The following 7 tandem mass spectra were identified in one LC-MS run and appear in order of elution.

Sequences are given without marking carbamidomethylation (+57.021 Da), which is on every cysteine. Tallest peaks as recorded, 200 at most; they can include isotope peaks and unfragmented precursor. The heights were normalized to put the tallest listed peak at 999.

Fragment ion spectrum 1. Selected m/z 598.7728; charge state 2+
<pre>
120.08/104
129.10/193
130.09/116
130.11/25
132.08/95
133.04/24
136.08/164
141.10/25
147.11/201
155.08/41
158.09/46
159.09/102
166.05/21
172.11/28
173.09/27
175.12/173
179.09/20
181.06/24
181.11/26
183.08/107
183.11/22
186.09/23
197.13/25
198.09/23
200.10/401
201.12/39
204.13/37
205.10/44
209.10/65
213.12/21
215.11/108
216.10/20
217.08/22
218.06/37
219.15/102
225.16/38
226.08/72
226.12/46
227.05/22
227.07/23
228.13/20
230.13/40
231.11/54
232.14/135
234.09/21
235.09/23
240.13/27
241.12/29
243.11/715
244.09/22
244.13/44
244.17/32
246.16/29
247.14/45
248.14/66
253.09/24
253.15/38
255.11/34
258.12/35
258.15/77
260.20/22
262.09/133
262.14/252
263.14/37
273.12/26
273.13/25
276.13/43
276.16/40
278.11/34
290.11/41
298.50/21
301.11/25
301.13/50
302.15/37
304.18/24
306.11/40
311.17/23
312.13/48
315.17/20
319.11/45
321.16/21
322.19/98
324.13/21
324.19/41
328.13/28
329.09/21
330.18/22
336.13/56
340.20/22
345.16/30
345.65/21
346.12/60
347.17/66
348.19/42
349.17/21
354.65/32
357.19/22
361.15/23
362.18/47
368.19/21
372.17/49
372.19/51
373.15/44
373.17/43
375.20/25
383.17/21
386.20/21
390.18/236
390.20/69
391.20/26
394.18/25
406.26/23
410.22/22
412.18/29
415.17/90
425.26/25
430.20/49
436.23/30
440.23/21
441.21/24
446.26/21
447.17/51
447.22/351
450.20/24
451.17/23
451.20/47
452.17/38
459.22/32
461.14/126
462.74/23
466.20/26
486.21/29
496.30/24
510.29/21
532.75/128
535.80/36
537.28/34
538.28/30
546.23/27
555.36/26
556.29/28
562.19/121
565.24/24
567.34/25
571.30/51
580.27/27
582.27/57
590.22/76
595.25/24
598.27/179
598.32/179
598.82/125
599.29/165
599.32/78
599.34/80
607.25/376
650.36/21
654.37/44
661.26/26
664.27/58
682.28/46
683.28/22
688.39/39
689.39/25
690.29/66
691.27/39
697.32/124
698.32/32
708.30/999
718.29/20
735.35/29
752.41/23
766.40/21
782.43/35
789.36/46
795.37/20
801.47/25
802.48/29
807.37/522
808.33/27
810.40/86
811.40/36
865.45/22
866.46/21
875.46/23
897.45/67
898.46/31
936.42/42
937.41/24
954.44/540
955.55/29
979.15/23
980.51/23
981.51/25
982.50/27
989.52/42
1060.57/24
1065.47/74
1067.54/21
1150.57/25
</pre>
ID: (+43.01)-AQFVTCGQDK, 0.99
Calculated mass: 1195.5292 Da | Mass error: +1.6 ppm | Taxon: Homo sapiens
Fragment ions:
Imm-F	120.08
y1-H2O+	129.10
y1-NH3+	130.09
y1-H2O+ 13C	130.11
Imm-C(cam)	133.04
y1+	147.11
internal GQ-CO	158.09
internal VT-H2O	183.11
internal GQ	186.09
internal VT	201.12
a2+	215.11
internal QD-CO	216.10
internal CG	218.06
internal FV-CO	219.15
b2-NH3+	226.08
internal TC-CO	234.09
b2+	243.11
internal QD	244.09
y2-H2O+	244.13
internal FV	247.14
internal QF-CO	248.14
internal TC	262.09
y2+	262.14
y2+ 13C	263.14
internal QF	276.13
internal GQD	301.11
internal TCG	319.11
internal FVT-H2O	330.18
y6-H2O++	345.65
internal CGQ	346.12
internal FVT	348.19
y6++	354.65
internal VTC	361.15
a3+	362.18
b3-H2O+	372.17
y3-H2O+	372.19
b3-NH3+	373.15
internal QFV	375.20
b3+	390.18
y3+	390.20
y3+ 13C	391.20
y4-NH3+	430.20
internal TCGQ	447.17
y4+	447.22
internal CGQD	461.14
y9-H2O++	532.75
y5-NH3+	590.22
y5+	607.25
y6-H2O+	690.29
y6-NH3+	691.27
y6+	708.30
y7-H2O+	789.36
y7+	807.37
y8-H2O+	936.42
y8-NH3+	937.41
y8+	954.44
y9-NH3+	1065.47

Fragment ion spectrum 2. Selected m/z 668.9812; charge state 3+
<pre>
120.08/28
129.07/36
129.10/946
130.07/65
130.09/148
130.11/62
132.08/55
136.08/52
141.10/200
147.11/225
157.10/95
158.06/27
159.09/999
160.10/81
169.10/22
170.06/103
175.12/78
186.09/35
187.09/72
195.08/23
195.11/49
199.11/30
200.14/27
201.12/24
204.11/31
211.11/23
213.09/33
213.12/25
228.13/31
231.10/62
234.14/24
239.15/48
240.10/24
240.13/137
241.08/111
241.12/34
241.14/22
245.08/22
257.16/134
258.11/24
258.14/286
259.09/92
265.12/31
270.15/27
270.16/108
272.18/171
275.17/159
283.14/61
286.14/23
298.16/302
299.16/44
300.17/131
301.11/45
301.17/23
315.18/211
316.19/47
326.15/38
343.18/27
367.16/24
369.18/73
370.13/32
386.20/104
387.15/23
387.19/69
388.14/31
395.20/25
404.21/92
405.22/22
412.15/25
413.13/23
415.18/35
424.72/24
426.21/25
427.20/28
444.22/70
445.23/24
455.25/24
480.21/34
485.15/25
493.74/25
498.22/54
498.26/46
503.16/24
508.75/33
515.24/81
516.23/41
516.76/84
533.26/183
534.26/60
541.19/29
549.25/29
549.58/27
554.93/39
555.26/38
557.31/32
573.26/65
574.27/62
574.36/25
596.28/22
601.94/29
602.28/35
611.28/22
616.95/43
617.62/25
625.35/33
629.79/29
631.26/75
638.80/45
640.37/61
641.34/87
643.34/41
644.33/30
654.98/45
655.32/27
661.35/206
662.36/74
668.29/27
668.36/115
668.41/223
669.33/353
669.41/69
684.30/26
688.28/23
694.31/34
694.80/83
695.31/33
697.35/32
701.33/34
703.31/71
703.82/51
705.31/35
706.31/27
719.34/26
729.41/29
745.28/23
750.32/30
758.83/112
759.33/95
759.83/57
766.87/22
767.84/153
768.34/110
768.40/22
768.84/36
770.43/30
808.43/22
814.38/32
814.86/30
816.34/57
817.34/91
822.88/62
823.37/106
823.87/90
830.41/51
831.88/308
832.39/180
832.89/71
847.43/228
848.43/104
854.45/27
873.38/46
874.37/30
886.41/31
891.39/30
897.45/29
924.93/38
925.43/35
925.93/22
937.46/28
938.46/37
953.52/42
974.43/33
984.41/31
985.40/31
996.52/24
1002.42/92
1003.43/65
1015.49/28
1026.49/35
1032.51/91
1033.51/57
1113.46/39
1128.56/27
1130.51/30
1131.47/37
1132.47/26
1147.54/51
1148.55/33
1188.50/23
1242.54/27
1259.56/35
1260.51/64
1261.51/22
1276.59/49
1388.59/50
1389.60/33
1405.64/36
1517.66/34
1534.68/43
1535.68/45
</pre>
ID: (+43.01)-LWKEEEDGQWKEEQK, 0.99
Calculated mass: 2003.9225 Da | Mass error: -0.4 ppm | Taxon: Homo sapiens
Fragment ions:
a1+	129.10
y1-NH3+	130.09
a1+ 13C	130.11
y1+	147.11
b1+	157.10
Imm-W	159.09
Imm-W 13C	160.10
internal GQ	186.09
internal EE-CO	231.10
internal EQ-H2O	240.10
internal EE-H2O	241.08
internal ED	245.08
y2-H2O+	257.16
internal EQ	258.11
y2-NH3+	258.14
internal EE	259.09
y2+	275.17
internal DGQ	301.11
a2+	315.18
a2+ 13C	316.19
b2+	343.18
internal EEE-H2O	370.13
y3-H2O+	386.20
internal EEQ	387.15
y3-NH3+	387.19
internal EEE	388.14
y3+	404.21
y3+ 13C	405.22
internal WKE-H2O	426.21
internal WKE	444.22
internal WKE 13C	445.23
internal EEED	503.16
y4-H2O+	515.24
y4-NH3+	516.23
y8++	516.76
y4+	533.26
y4+ 13C	534.26
y13+++	554.93
y13+++ 13C	555.26
internal WKEE	573.26
y14+++	616.95
y10-H2O++	629.79
y10++	638.80
y5-H2O+	643.34
y5-NH3+	644.33
y5+	661.35
y5+ 13C	662.36
y11-H2O++	694.31
y11-NH3++	694.80
y11-NH3++ 13C	695.31
y11++	703.31
y11++ 13C	703.82
y12-H2O++	758.83
y12-H2O++ 13C	759.33
y12-H2O++ 13C2	759.83
y12++	767.84
y12++ 13C	768.34
y12++ 13C2	768.84
y13-H2O++	822.88
y13-NH3++	823.37
y13-NH3++ 13C	823.87
y6-NH3+	830.41
y13++	831.88
y13++ 13C	832.39
y13++ 13C2	832.89
y6+	847.43
y6+ 13C	848.43
y14++	924.93
y14++ 13C	925.43
y14++ 13C2	925.93
y8-NH3+	1015.49
y8+	1032.51
y8+ 13C	1033.51
y9-NH3+	1130.51
y9+	1147.54
y9+ 13C	1148.55
y10-NH3+	1259.56
y10+	1276.59
y11-NH3+	1388.59
y11-NH3+ 13C	1389.60
y11+	1405.64
y12+	1534.68
y12+ 13C	1535.68

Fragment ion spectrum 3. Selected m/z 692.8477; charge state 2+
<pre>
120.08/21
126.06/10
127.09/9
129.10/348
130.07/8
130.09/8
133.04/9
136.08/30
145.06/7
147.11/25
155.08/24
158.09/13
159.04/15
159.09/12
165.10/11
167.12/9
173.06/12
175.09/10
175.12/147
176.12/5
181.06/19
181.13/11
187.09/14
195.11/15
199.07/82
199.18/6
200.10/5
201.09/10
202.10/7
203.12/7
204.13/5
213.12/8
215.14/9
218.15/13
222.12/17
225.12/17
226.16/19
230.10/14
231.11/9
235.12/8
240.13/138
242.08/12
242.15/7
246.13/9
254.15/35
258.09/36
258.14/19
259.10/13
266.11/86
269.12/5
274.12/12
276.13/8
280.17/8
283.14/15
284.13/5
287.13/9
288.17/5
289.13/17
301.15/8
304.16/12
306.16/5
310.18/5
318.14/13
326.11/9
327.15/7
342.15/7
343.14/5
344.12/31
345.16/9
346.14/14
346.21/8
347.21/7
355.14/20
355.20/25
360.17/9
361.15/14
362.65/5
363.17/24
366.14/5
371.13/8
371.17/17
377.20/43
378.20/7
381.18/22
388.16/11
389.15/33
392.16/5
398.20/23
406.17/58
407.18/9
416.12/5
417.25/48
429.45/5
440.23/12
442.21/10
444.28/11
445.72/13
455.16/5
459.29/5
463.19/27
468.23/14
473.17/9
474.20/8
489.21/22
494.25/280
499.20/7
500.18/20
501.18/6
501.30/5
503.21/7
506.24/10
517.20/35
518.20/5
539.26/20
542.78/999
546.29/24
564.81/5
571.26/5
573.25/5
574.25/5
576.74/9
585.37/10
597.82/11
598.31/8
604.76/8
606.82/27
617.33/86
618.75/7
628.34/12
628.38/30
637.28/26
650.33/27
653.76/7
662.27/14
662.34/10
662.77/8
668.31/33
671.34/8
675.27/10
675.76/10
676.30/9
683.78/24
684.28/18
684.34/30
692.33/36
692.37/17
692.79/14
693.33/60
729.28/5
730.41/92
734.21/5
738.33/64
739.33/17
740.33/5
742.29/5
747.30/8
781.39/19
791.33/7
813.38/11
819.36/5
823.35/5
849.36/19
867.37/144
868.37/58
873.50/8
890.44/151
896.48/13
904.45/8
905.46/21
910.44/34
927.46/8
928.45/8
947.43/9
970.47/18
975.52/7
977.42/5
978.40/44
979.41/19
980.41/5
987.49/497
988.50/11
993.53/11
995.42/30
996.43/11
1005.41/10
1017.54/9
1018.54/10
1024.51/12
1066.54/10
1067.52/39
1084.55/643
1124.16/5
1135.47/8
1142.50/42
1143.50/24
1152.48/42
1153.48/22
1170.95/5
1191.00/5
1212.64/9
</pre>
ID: (+43.01)-EKPPCLAELER, 0.99
Calculated mass: 1383.6817 Da | Mass error: -0.6 ppm | Taxon: Homo sapiens
Fragment ions:
Imm-C(cam)	133.04
a1+	145.06
y1-NH3+	158.09
internal PP-CO	167.12
b1+	173.06
y1+	175.12
y1+ 13C	176.12
internal PP	195.11
internal AE	201.09
internal KP	226.16
internal PC-CO	230.10
internal CL-CO	246.13
internal PC	258.09
internal CL	274.12
b2-H2O+	283.14
b2-NH3+	284.13
y2-NH3+	287.13
b2+	301.15
y2+	304.16
internal CLA	345.16
internal PPC	355.14
internal PCL	371.17
b3-NH3+	381.18
b3+	398.20
y3+	417.25
internal PCLA	442.21
y7++	445.72
internal PPCL	468.23
internal CLAE	474.20
y8++	494.25
internal PPCLA	539.26
y9++	542.78
y4+	546.29
internal PCLAE	571.26
y10-H2O++	597.82
y10-NH3++	598.31
y10++	606.82
y5+	617.33
b5-H2O+	637.28
internal PPCLAE	668.31
precursor-NH3++	684.34
y6+	730.41
y7+	890.44
y8-NH3+	970.47
y8+	987.49
y8+ 13C	988.50
y9-H2O+	1066.54
y9-NH3+	1067.52
y9+	1084.55
y10+	1212.64

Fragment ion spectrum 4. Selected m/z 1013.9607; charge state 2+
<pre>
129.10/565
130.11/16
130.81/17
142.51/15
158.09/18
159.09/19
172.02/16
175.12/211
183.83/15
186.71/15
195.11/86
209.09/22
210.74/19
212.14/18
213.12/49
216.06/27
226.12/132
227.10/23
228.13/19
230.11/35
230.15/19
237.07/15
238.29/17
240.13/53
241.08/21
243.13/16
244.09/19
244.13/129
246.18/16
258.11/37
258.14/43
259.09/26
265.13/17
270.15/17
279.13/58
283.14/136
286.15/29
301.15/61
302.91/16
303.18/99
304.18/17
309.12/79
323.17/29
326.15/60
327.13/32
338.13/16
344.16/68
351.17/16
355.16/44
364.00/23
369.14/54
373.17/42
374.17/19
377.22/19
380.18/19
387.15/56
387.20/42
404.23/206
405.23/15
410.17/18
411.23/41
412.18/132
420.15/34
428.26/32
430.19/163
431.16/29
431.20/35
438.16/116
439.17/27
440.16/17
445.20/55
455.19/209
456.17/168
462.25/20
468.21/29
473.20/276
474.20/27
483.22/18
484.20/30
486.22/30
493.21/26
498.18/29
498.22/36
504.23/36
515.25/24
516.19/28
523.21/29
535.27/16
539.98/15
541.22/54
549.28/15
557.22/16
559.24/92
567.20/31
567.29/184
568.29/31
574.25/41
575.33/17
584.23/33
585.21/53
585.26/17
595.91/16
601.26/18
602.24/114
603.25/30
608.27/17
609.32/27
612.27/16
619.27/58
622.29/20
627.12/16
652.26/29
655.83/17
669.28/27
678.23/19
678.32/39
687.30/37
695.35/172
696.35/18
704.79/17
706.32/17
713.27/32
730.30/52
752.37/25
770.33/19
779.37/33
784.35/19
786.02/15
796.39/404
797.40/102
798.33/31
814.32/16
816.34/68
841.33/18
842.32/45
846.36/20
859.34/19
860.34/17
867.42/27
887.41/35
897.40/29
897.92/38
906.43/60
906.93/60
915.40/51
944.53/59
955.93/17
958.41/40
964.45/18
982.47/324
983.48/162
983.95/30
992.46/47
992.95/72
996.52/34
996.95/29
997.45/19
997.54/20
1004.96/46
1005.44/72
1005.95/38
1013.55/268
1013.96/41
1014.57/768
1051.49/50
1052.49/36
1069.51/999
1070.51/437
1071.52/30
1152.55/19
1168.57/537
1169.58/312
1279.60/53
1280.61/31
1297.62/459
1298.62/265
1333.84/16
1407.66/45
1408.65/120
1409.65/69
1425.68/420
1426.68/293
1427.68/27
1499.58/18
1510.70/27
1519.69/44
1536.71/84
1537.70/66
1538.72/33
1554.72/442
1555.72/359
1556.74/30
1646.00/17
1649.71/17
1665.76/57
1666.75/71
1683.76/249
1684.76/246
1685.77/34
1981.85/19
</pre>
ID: (+43.01)-GDKEEQEVSWTQYTQR, 0.99
Calculated mass: 2025.9028 Da | Mass error: +2.0 ppm | Taxon: Homo sapiens
Fragment ions:
y1-NH3+	158.09
Imm-W	159.09
y1+	175.12
b2+	216.06
internal TQ	230.11
internal KE-CO	230.15
internal KE-H2O	240.13
internal EE-H2O	241.08
internal DK	244.13
internal EQ	258.11
internal KE	258.14
internal EE	259.09
y2-NH3+	286.15
y2+	303.18
y2+ 13C	304.18
b3-H2O+	326.15
b3-NH3+	327.13
b3+	344.16
internal DKE-H2O	355.16
internal EEQ-H2O	369.14
internal DKE	373.17
internal DKE 13C	374.17
internal EEQ	387.15
y3-NH3+	387.20
y3+	404.23
y3+ 13C	405.23
a4+	445.20
b4-H2O+	455.19
b4-NH3+	456.17
b4+	473.20
b4+ 13C	474.20
internal EQEV	486.22
internal KEEQ	515.25
internal EEQE	516.19
y4-H2O+	549.28
y4+	567.29
y4+ 13C	568.29
a5+	574.25
b5-H2O+	584.23
b5-NH3+	585.21
b5+	602.24
b5+ 13C	603.25
y5-NH3+	678.32
y5+	695.35
y5+ 13C	696.35
b6-NH3+	713.27
b6+	730.30
y6-NH3+	779.37
y6+	796.39
y6+ 13C	797.40
b7-H2O+	841.33
b7-NH3+	842.32
b7+	859.34
b7+ 13C	860.34
y14-NH3++	897.92
y14++	906.43
y14++ 13C	906.93
b8+	958.41
y7+	982.47
y7+ 13C	983.48
precursor-H2O++	1004.96
precursor-NH3++	1005.44
precursor-NH3++ 13C	1005.95
precursor++	1013.96
y8-H2O+	1051.49
y8+	1069.51
y8+ 13C	1070.51
y8+ 13C2	1071.52
y9+	1168.57
y9+ 13C	1169.58
y10-H2O+	1279.60
y10-H2O+ 13C	1280.61
y10+	1297.62
y10+ 13C	1298.62
y11-H2O+	1407.66
y11-NH3+	1408.65
y11-NH3+ 13C	1409.65
y11+	1425.68
y11+ 13C	1426.68
y11+ 13C2	1427.68
y12-H2O+	1536.71
y12-H2O+ 13C	1537.70
y12+	1554.72
y12+ 13C	1555.72
y12+ 13C2	1556.74
y13-H2O+	1665.76
y13-H2O+ 13C	1666.75
y13+	1683.76
y13+ 13C	1684.76
y13+ 13C2	1685.77

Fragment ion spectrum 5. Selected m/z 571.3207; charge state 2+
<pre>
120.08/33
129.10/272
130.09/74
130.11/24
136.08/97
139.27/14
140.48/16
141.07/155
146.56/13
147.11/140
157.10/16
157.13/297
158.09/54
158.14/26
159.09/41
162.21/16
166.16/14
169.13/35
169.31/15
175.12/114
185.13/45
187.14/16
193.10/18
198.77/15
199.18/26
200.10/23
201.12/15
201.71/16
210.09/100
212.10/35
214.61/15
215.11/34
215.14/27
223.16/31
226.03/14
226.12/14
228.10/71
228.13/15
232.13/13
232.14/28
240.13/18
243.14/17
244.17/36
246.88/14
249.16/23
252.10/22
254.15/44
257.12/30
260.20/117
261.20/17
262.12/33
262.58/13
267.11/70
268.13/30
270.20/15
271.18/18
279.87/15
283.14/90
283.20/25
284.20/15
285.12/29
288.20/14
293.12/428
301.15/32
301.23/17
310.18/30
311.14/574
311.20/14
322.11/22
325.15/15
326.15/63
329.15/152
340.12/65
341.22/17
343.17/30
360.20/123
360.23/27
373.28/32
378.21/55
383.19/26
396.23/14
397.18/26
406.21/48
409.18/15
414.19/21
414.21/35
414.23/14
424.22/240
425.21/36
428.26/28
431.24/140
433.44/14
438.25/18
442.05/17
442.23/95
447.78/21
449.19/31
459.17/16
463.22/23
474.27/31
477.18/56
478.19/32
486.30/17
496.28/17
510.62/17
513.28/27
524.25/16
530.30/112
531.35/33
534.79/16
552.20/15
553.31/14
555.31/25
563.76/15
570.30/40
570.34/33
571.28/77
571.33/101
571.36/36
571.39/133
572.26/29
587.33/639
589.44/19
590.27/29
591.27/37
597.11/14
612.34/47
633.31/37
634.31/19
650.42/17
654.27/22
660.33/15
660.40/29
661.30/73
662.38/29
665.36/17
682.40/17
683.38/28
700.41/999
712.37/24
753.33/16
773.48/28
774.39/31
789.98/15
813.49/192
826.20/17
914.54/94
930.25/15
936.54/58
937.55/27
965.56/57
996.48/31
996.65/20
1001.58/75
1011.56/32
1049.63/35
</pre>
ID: (+43.01)-PSTIIGVAGAGR, 0.99
Calculated mass: 1140.6251 Da | Mass error: +1.5 ppm | Taxon: Homo sapiens
Fragment ions:
internal GV-CO	129.10
internal GV-CO 13C	130.11
b1+	141.07
internal GV	157.10
y1-NH3+	158.09
y1+	175.12
internal TI-CO	187.14
a2+	200.10
b2-H2O+	210.09
y2-NH3+	215.11
internal TI	215.14
b2+	228.10
internal GVA	228.13
y2+	232.14
internal AGAG	257.12
internal IIG	284.20
a3+	301.15
b3-H2O+	311.14
b3+	329.15
internal IGVA	341.22
y4-NH3+	343.17
y4+	360.20
y5-NH3+	414.21
a4+	414.23
b4-H2O+	424.22
y5+	431.24
b4+	442.23
y6-NH3+	513.28
y6+	530.30
b5+	555.31
y7+	587.33
b6+	612.34
y8-NH3+	683.38
y8+	700.41
y9+	813.49
y10+	914.54
y11+	1001.58

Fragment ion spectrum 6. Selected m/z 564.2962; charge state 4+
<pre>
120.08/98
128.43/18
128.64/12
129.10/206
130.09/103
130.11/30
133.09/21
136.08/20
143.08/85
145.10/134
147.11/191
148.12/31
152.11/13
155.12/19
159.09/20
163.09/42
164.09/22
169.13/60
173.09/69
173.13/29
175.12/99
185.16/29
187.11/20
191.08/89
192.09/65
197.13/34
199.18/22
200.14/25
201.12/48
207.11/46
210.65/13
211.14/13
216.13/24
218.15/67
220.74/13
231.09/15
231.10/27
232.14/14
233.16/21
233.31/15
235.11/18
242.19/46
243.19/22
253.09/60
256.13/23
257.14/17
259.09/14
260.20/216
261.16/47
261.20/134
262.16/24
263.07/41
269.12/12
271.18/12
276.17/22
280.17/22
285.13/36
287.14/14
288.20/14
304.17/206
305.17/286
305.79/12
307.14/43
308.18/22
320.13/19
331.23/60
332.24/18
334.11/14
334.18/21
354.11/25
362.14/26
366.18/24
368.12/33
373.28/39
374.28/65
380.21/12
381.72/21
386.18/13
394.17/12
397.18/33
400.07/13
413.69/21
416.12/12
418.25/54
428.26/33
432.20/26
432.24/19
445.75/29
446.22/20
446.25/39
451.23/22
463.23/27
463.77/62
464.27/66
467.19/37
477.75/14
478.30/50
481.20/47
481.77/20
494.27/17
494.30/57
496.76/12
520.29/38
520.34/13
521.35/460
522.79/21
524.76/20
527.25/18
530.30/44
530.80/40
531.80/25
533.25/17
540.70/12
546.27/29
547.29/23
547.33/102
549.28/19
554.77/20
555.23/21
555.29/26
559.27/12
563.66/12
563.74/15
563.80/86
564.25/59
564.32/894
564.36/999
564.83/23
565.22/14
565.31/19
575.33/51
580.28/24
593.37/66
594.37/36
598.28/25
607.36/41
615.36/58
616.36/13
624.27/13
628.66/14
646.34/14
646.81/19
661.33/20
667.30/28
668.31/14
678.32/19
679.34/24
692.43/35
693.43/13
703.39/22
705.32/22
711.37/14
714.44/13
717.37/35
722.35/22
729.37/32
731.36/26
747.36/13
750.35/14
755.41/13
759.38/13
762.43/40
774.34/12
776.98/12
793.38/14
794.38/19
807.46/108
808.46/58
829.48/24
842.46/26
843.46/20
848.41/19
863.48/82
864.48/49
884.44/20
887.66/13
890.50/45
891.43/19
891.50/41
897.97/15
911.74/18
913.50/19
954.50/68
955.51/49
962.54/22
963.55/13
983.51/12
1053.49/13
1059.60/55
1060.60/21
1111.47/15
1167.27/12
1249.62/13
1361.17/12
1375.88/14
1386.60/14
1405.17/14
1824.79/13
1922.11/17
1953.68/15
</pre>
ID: (+43.01)-VLDHDVSKEEPVTFHFLAK, 0.99
Calculated mass: 2253.1430 Da | Mass error: +5.6 ppm | Taxon: Homo sapiens
Fragment ions:
Imm-F	120.08
y1-H2O+	129.10
y1-NH3+	130.09
y1-H2O+ 13C	130.11
b1+	143.08
y1+	147.11
y1+ 13C	148.12
y2-H2O+	200.14
y2-NH3+	201.12
y2+	218.15
y5++	308.18
y3+	331.23
y3+ 13C	332.24
internal LDH	366.18
internal DHD	368.12
y6++	381.72
internal TFH	386.18
internal FHF	432.20
y7++	432.24
internal DHDV	467.19
y4+	478.30
internal LDHD	481.20
y8++	481.77
b9-H2O++	524.76
y9++	530.30
y9++ 13C	530.80
internal TFHF	533.25
b10++	598.28
y5+	615.36
y5+ 13C	616.36
y16+++	628.66
b11++	646.81
b6+	722.35
internal PVTFHF	729.37
y6+	762.43
y7+	863.48
y7+ 13C	864.48
y8+	962.54
y8+ 13C	963.55
y9+	1059.60
y9+ 13C	1060.60

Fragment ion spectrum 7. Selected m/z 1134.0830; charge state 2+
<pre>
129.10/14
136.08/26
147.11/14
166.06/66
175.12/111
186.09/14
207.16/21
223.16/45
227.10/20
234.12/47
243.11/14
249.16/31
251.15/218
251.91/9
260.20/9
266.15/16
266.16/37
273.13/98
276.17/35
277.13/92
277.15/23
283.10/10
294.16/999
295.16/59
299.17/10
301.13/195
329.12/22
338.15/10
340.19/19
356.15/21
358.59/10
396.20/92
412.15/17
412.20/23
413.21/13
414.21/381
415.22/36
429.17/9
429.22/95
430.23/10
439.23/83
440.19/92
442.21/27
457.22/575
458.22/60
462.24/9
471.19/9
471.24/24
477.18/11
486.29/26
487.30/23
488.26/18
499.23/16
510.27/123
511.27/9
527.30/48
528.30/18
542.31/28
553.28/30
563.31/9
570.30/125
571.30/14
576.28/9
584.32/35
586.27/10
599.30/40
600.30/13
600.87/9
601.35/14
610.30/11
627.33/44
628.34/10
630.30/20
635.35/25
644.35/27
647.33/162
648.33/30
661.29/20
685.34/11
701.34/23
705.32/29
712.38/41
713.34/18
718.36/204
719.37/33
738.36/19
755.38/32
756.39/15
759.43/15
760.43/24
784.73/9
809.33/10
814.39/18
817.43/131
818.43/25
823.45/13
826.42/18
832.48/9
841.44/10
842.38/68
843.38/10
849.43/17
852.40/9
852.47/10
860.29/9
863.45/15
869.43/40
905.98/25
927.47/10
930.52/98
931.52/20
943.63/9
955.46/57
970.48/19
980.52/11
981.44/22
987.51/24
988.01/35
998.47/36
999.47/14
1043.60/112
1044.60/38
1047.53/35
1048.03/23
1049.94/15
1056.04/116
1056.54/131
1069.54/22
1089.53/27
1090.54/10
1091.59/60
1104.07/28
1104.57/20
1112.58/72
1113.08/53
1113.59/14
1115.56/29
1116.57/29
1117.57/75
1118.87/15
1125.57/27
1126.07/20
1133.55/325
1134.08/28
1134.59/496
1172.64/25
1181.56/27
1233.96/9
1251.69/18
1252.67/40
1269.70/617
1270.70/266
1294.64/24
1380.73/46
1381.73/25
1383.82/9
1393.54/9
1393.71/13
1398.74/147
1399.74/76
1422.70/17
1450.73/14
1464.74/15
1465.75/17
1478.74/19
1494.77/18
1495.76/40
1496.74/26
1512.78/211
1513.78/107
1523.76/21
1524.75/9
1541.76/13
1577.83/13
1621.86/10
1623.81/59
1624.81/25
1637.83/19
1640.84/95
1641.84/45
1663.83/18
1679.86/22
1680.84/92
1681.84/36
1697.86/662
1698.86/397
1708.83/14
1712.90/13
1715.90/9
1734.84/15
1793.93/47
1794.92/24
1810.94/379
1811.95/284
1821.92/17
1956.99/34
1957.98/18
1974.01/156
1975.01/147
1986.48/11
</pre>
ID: (+43.01)-IHYIGQNEPELLVAHAYTR, 0.99
Calculated mass: 2266.1495 Da | Mass error: +0.9 ppm | Taxon: Homo sapiens
Fragment ions:
a1+	129.10
Imm-Y	136.08
y1+	175.12
internal GQ	186.09
internal EP	227.10
internal QN	243.11
internal YI-CO	249.16
a2+	266.16
internal HY-CO	273.13
y2+	276.17
internal YI	277.15
b2+	294.16
b2+ 13C	295.16
internal IGQ	299.17
internal HY	301.13
internal PEL	340.19
internal EPE	356.15
internal IGQN	413.21
internal HYI	414.21
internal HYI 13C	415.22
internal GQNE	429.17
a3+	429.22
a3+ 13C	430.23
y3+	439.23
b3+	457.22
b3+ 13C	458.22
internal YIGQ	462.24
internal HYIG	471.24
y4+	510.27
y4+ 13C	511.27
a4+	542.31
b4+	570.30
b4+ 13C	571.30
b5+	627.33
y5-NH3+	630.30
y11++	635.35
y5+	647.33
y5+ 13C	648.33
y6-NH3+	701.34
y6+	718.36
y6+ 13C	719.37
b6-NH3+	738.36
b6+	755.38
b6+ 13C	756.39
y7+	817.43
y7+ 13C	818.43
y15++	849.43
b7-NH3+	852.40
b7+	869.43
y16++	905.98
y8+	930.52
y8+ 13C	931.52
a8+	970.48
b8-NH3+	981.44
y17++	987.51
y17++ 13C	988.01
b8+	998.47
b8+ 13C	999.47
y9+	1043.60
y9+ 13C	1044.60
y18-NH3++	1047.53
y18-NH3++ 13C	1048.03
y18++	1056.04
y18++ 13C	1056.54
precursor-NH3++	1125.57
precursor-NH3++ 13C	1126.07
precursor++	1134.08
y10+	1172.64
y11-H2O+	1251.69
y11-NH3+	1252.67
y11+	1269.70
y11+ 13C	1270.70
y12-H2O+	1380.73
y12-H2O+ 13C	1381.73
y12+	1398.74
y12+ 13C	1399.74
b12+	1450.73
y13-H2O+	1494.77
y13-NH3+	1495.76
y13+	1512.78
y13+ 13C	1513.78
y14-NH3+	1623.81
y14-NH3+ 13C	1624.81
y14+	1640.84
y14+ 13C	1641.84
y15-H2O+	1679.86
y15-NH3+	1680.84
y15-NH3+ 13C	1681.84
y15+	1697.86
y15+ 13C	1698.86
y16-NH3+	1793.93
y16-NH3+ 13C	1794.92
y16+	1810.94
y16+ 13C	1811.95
y17-NH3+	1956.99
y17-NH3+ 13C	1957.98
y17+	1974.01
y17+ 13C	1975.01

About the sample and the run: Sample source (organism): Homo sapiens. Conditions of this sample: clinical group: histologically normal; time: adult; material: CD4+ T cells; extract: basic reversed-phase peptide fractionation; method: basic reversed-phase fractionation, LTQ Orbitrap Elite; fraction: 21. Proteins were cut into peptides with trypsin. The peptide ions were fragmented by HCD.